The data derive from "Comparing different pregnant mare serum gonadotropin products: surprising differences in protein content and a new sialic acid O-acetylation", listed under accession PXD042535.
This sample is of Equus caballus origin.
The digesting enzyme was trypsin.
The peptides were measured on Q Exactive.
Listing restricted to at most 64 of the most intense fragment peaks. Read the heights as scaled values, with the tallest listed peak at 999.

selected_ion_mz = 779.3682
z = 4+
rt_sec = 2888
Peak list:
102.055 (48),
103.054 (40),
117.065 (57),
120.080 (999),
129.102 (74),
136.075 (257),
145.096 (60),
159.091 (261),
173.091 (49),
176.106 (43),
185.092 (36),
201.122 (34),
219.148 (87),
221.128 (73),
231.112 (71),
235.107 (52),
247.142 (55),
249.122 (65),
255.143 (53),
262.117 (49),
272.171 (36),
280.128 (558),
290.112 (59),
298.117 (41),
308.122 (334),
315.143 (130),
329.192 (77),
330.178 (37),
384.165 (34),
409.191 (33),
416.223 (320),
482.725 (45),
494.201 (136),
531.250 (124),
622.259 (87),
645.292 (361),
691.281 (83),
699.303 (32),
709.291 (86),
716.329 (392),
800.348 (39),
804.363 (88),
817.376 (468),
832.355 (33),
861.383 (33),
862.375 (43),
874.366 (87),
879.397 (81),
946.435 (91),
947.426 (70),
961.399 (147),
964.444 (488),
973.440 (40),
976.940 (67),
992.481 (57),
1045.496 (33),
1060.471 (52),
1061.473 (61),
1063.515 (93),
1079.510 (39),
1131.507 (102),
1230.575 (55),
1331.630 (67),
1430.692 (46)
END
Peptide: (cam)-SYWQSLGISPFHEYAEVVFTANDSGPR - likely, 70%
Assignments:
272.171 → y2
329.192 → y3
416.223 → y4
531.250 → y5
645.292 → y6
716.329 → y7
817.376 → y8
409.191 → y8++
964.444 → y9
482.725 → y9++
1063.515 → y10
308.122 → b2
494.201 → b3
622.259 → b4
709.291 → b5
879.397 → b7
992.481 → b8
1079.510 → b9
976.940 → b16++
255.143 → y2-NH3
699.303 → y7-NH3
800.348 → y8-NH3
946.435 → y9-H2O
947.426 → y9-NH3
1045.496 → y10-H2O
290.112 → b2-H2O
691.281 → b5-H2O
804.363 → b6-H2O
861.383 → b7-H2O
862.375 → b7-NH3
117.065 → a1
280.128 → a2
145.096 → int. TA-CO
173.091 → int. TA
185.092 → int. SP
201.122 → int. SL
219.148 → int. VF-CO
221.128 → int. FT-CO
231.112 → int. FT-H2O
235.107 → int. YA
247.142 → int. VF
249.122 → int. FT
315.143 → int. WQ
102.055 → Imm-E
120.080 → Imm-F
136.075 → Imm-Y
159.091 → Imm-W